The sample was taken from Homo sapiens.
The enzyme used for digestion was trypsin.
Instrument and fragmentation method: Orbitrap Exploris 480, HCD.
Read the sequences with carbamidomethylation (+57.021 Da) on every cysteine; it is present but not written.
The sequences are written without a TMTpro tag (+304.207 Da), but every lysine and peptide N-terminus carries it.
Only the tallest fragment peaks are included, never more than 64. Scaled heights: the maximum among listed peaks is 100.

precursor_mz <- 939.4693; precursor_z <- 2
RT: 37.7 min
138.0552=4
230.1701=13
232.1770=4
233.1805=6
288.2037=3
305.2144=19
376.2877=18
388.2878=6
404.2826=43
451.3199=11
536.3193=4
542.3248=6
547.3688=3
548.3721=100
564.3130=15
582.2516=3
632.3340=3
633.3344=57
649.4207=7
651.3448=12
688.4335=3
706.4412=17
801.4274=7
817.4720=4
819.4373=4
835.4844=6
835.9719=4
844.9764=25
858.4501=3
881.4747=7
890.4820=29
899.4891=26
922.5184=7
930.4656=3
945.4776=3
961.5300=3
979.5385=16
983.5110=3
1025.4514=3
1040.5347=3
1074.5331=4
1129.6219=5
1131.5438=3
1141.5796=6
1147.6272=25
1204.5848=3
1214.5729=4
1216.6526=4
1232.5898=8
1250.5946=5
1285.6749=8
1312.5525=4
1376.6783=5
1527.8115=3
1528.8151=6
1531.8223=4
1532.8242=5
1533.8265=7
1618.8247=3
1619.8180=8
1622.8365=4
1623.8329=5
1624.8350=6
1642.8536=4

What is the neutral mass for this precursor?
1876.924 Da. Working: subtract the proton mass 1.00728 from the m/z, then multiply by 2.

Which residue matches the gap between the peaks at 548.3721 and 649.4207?
Spacing 101.0486 -> threonine (T), residue mass 101.0477.

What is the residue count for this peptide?
Number of residues: 12.

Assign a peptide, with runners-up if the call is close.
VCS[Phospho]PAGSEGTPK
Reliability: 99%
Not ruled out: none

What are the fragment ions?
451.32 y1, 548.37 y2, 649.42 y3, 706.44 y4, 835.48 y5, 922.52 y6, 979.54 y7, 1147.63 y9, 404.28 b1, 564.31 b2, 688.43 y4-H2O, 817.47 y5-H2O, 961.53 y7-H2O, 1129.62 y9-H2O, 1216.65 y10-H3PO4, 1376.68 y11-H3PO4, 633.33 b3-H3PO4, 801.43 b5-H3PO4, 858.45 b6-H3PO4, 945.48 b7-H3PO4, 1025.45 b7-H2O, 1131.54 b9-H3PO4, 1232.59 b10-H3PO4, 1312.55 b10-H2O, 376.29 a1, 536.32 a2, 890.48 precursor-H3PO4²⁺, 930.47 precursor-H2O²⁺, 305.21 cleaved tag

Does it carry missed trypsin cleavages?
It has none.

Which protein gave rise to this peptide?
Nipped-B-like protein (NIPBL, Q6KC79), residues 278 to 289.